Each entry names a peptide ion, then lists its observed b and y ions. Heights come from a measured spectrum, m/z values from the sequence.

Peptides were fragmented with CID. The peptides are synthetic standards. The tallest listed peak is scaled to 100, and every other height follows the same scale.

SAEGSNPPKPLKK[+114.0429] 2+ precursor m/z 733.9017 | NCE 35
261.156 (16) "y1+", 288.119 (2) "b3+", 345.140 (1) "b4+", 389.251 (13) "y2+", 412.771 (1) "y6++", 461.298 (10) "y7++"
483.238 (4) "b10++", 502.335 (3) "y3+", 518.319 (6) "y8++", 546.215 (9) "b6+", 561.835 (4) "y9++", 590.346 (23) "y10++"
599.388 (49) "y4+", 603.828 (6) "b12++", 643.268 (4) "b7+", 654.867 (16) "y11++", 690.386 (8) "y12++", 727.482 (1) "y5+"
824.535 (17) "y6+", 868.416 (4) "b9+", 921.588 (100) "y7+", 965.469 (1) "b10+", 1035.631 (9) "y8+", 1078.553 (6) "b11+"
1122.663 (2) "y9+", 1179.684 (4) "y10+", 1206.648 (24) "b12+"

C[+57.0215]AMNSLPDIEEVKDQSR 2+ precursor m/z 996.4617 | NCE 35
363.116 (3) "b3+", 390.210 (8) "y3+", 477.158 (3) "b4+", 505.237 (7) "y4+", 564.190 (2) "b5+", 633.331 (9) "y5+"
658.328 (4) "y11++", 677.275 (6) "b6+", 714.870 (1) "y12++", 732.400 (8) "y6+", 758.386 (1) "y13++", 815.408 (6) "y14++"
861.442 (8) "y7+", 880.928 (9) "y15++", 889.354 (3) "b8+", 990.485 (3) "y8+", 1103.569 (24) "y9+", 1131.481 (1) "b10+"
1218.596 (4) "y10+", 1260.524 (1) "b11+", 1315.649 (100) "y11+", 1359.592 (2) "b12+", 1428.733 (8) "y12+", 1515.765 (5) "y13+"
1602.714 (5) "b14+", 1629.808 (3) "y14+"

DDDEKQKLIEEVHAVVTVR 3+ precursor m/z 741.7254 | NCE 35
231.061 (3) "b2+", 237.655 (3) "y4++", 274.187 (3) "y2+", 346.088 (4) "b3+", 366.146 (3) "b6++", 375.235 (9) "y3+"
391.238 (35) "y7++", 430.193 (5) "b7++", 440.772 (17) "y8++", 474.303 (21) "y4+", 475.131 (12) "b4+", 486.735 (5) "b8++"
505.293 (11) "y9++", 543.277 (5) "b9++", 569.814 (13) "y10++", 573.372 (65) "y5+", 603.226 (4) "b5+", 607.799 (8) "b10++"
626.356 (53) "y11++", 644.409 (100) "y6+", 672.320 (7) "b11++", 682.898 (25) "y12++", 721.854 (31) "b12++", 731.284 (9) "b6+"
746.946 (5) "y13++", 781.468 (93) "y7+", 790.384 (49) "b13++", 810.975 (16) "y14++", 825.902 (47) "b14++", 859.379 (11) "b7+"
875.023 (41) "y15++", 880.536 (20) "y8+", 924.971 (11) "b16++", 939.544 (12) "y16++", 972.463 (8) "b8+", 975.494 (5) "b17++"
997.057 (5) "y17++", 1009.579 (12) "y9+", 1025.029 (16) "b18++", 1054.571 (3) "y18++", 1085.547 (8) "b9+", 1138.621 (9) "y10+"
1214.590 (7) "b10+", 1251.706 (4) "y11+", 1343.633 (5) "b11+", 1364.790 (1) "y12+", 1442.701 (9) "b12+"